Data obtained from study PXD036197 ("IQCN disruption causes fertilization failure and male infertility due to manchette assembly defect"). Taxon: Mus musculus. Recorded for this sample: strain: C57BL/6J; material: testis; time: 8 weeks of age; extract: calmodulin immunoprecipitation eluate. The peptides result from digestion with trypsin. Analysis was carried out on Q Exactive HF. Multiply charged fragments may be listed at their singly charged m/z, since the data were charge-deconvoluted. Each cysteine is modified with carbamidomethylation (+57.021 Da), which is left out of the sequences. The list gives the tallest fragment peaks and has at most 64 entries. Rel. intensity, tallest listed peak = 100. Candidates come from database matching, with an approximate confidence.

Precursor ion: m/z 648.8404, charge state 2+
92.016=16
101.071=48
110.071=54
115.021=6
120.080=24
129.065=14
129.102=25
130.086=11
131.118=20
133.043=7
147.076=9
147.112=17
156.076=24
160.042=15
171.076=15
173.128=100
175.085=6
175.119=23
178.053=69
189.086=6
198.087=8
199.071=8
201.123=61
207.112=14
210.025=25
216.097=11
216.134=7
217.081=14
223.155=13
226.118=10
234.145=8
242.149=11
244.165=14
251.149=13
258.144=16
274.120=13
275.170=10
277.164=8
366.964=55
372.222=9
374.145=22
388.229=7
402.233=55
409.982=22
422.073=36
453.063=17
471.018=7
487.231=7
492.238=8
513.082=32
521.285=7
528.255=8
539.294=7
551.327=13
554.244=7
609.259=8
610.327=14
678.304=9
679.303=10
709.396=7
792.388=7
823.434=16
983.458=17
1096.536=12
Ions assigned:
147.112,y1
234.145,y2
402.233,y4
539.294,y5
610.327,y6
709.396,y7
823.434,y8
983.458,y9
492.238,y9^2
1096.536,y10
201.123,b2
129.102,y1-18
130.086,y1-17
216.134,y2-18
521.285,y5-18
173.128,a2
374.145,int. CNV
487.231,int. VICN
110.071,immonium H
133.043,immonium C(cam)
Suggested sequence: TVICNVAHPASK
Match probability: 0.99
Mods: only the fixed ones | Elemental formula: C55H93N17O17S | Monoisotopic mass: 1295.6656 Da | Mass error: +0.5 ppm | Explained intensity: 39% | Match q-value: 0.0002 | Order taken from the database: T1-V2, P9-A10